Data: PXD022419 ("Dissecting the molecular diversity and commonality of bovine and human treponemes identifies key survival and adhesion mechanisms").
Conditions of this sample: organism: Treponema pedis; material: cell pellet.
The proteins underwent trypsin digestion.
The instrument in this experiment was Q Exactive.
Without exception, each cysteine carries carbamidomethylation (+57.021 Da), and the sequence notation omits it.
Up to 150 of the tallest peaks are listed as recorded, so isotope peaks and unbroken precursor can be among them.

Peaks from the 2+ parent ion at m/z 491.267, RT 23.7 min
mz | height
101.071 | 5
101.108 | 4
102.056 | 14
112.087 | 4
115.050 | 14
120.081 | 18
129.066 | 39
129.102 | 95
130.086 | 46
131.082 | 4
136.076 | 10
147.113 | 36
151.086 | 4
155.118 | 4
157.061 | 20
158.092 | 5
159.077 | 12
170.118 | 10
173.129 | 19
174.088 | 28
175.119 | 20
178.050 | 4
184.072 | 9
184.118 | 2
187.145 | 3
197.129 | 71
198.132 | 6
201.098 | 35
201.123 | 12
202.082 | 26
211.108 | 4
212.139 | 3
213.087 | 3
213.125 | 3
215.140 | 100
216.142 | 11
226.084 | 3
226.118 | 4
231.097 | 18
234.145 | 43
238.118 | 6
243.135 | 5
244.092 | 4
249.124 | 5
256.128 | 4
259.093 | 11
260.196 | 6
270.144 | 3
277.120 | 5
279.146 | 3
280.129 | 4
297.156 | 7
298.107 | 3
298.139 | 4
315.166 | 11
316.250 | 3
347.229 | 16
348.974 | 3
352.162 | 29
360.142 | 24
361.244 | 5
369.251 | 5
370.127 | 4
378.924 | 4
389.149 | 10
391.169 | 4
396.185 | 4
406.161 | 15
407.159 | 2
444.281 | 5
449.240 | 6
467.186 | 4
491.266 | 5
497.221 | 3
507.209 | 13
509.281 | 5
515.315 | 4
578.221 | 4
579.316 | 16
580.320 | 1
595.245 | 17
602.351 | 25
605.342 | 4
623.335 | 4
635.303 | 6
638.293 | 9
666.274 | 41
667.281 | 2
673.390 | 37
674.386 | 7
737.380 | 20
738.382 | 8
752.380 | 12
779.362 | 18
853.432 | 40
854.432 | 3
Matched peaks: y1 +K = 147.113 | y2 +S = 234.145 | y3 +L = 347.229 | y5 +EF = 623.335 | y6 +E = 752.380 | y7 +T = 853.432 | b5 = 635.303 | y1-H2O = 129.102 | y1-NH3 = 130.086 | b2-H2O = 212.139 | b2-NH3 = 213.125 | a1 = 101.108 | prec++ = 491.266 | imm(E) = 102.056 | imm(F) = 120.081 | y7 M+1 = 854.432
Proposed peptide: KTEEFLSK [0.99]
PTMs: none
Calculated monoisotopic mass: 980.5179 Da
Matched intensity: 27%
Backbone bonds with an ion: 6 of 7
From protein: prolyl oligopeptidase (TPE_0822, S5ZYW0)
Location: 42-49
Observed mass: 980.519 Da
Order not shown by the fragments: E4-F5